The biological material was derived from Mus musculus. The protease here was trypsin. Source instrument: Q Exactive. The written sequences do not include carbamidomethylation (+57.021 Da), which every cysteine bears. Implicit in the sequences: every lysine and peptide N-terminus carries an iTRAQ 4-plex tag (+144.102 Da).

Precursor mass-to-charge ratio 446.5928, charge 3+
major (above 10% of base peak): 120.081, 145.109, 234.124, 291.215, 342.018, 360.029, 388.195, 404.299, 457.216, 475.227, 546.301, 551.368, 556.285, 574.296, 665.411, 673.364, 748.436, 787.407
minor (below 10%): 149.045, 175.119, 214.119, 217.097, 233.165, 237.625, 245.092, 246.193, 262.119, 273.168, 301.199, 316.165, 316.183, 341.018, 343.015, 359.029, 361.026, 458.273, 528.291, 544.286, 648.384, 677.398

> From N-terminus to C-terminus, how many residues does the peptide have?
Residues: 9.

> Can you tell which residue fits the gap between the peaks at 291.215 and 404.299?
The residue matching the gap of 113.084 is leucine or isoleucine (L/I), residue mass 113.084.

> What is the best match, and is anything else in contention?
QDSVVNFLK
Confidence: firm
Alternatives: none in contention

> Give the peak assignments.
ion	m/z
y1	291.215
y2	404.299
b3	475.227
imm F	120.081
b4	574.296
b4-H2O	556.285
b3-H2O	457.216
b2	388.195
a4	546.301
y3	551.368
b5	673.364
tag ion	145.109
y4	665.411
int NF-CO	234.124
b6	787.407
b1	273.168
y4-NH3	648.384
int VN	214.119
int NF	262.119

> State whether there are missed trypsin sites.
None present.

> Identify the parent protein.
Carnitine O-acetyltransferase (Crat, P47934), residues 187 to 195.

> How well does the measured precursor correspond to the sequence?
Computed m/z 446.5938, giving -2.1 ppm error.